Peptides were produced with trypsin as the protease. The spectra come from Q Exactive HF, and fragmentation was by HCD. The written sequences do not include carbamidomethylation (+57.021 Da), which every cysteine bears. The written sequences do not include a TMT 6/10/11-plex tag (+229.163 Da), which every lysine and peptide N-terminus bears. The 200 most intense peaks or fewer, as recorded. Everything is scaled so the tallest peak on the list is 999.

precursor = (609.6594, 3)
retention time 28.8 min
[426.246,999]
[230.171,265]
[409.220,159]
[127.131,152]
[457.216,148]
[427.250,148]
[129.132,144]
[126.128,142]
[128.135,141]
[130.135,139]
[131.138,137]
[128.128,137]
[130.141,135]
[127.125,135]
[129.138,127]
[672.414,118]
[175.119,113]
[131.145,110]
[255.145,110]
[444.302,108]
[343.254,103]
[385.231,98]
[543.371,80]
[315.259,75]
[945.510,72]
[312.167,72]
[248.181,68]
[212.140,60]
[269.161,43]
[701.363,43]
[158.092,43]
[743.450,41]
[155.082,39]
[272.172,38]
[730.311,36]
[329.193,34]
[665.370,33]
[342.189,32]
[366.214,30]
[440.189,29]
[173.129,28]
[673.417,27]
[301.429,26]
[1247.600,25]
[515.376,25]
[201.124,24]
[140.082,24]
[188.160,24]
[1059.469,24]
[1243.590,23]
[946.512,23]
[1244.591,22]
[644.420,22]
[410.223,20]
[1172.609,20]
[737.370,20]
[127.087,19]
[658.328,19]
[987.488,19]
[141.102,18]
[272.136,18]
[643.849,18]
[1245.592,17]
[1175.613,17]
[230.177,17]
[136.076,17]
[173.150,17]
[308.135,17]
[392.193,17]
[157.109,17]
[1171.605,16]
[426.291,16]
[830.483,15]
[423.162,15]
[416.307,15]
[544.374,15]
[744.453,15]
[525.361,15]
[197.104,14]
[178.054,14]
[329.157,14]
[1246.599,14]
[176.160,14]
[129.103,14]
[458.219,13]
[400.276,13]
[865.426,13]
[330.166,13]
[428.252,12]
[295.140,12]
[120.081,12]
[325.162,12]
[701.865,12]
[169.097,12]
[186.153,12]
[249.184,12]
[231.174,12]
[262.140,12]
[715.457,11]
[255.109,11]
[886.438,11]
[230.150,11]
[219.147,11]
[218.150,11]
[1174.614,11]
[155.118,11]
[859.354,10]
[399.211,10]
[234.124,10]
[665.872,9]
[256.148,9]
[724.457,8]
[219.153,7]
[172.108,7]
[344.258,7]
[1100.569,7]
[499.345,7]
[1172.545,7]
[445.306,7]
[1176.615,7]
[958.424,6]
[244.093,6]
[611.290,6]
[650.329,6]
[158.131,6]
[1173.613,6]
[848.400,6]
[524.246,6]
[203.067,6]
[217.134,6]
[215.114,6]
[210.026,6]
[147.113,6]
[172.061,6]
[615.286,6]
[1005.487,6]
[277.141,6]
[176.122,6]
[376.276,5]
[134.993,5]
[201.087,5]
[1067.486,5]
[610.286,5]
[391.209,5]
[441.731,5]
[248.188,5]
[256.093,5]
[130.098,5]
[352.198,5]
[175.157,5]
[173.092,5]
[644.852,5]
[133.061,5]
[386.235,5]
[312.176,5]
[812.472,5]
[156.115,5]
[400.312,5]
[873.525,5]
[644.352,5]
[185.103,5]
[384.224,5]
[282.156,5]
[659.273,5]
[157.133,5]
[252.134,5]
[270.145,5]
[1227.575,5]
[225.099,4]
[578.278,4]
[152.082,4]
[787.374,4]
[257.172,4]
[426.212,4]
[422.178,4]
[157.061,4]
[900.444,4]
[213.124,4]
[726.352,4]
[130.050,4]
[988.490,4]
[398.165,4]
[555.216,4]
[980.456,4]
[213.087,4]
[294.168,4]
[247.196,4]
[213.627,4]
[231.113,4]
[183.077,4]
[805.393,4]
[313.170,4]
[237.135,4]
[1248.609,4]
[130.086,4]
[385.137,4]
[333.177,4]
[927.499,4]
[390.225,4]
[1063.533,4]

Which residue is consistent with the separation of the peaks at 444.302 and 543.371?
Spacing 99.069 -> valine (V), residue mass 99.068.

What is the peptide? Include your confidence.
LTVEASDQGRDPGPR - 99%

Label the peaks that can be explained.
mz,ion
426.246,y4
230.171,whole tag
409.220,y4-NH3
127.131,tag reporter
457.216,DQGR internal
427.250,y4 isotope
129.132,tag reporter
126.128,tag reporter
128.135,tag reporter
130.135,tag reporter
131.138,tag reporter
128.128,tag reporter
130.141,tag reporter
127.125,tag reporter
129.138,tag reporter
672.414,b4
175.119,y1
131.145,tag reporter
255.145,y2-NH3
444.302,b2
343.254,b1
543.371,b3
315.259,a1
945.510,b7
312.167,y3-NH3
701.363,b11++
158.092,y1-NH3
743.450,b5
155.082,PG internal
272.172,y2
329.193,y3
342.189,QGR internal
173.129,TV-CO internal
673.417,b4 isotope
515.376,a3
201.124,TV internal
946.512,b7 isotope
644.420,a4
410.223,y4-NH3 isotope
737.370,y7-NH3
127.087,PG-CO internal
272.136,RD internal
643.849,b10++
157.109,y1-H2O
426.291,b2-H2O
830.483,b6
416.307,a2
544.374,b3 isotope
744.453,b5 isotope
525.361,b3-H2O
329.157,GRD internal
458.219,DQGR internal isotope
865.426,y8-NH3
330.166,TVE internal
428.252,y4 2nd isotope
701.865,b11++ isotope
231.174,whole tag isotope
715.457,a5
256.148,y2-NH3 isotope
344.258,b1 isotope
445.306,b2 isotope
244.093,DQ internal
524.246,y5-NH3
203.067,SD internal
176.122,y1 isotope
201.087,EA internal
1067.486,y10-NH3
441.731,y8++
173.092,EA-CO internal
644.852,b10++ 2nd isotope
812.472,b6-H2O
644.352,b10++ isotope
252.134,PGP internal
578.278,y11++
426.212,GRDP internal
980.456,y9-NH3
213.087,DP internal
183.077,EA-H2O internal
313.170,y3-NH3 isotope
927.499,b7-H2O

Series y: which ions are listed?
y1, y2, y3, y4, y8 and y11.

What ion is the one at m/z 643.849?
The ion at m/z 643.849 is b10++, corresponding to the first 10 residues (LTVEASDQGR), charge 2+.

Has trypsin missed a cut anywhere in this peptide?
Yes, 1; the enzyme did not cut after R10.

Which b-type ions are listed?
b1, b2, b3, b4, b5, b6, b7, b10 and b11.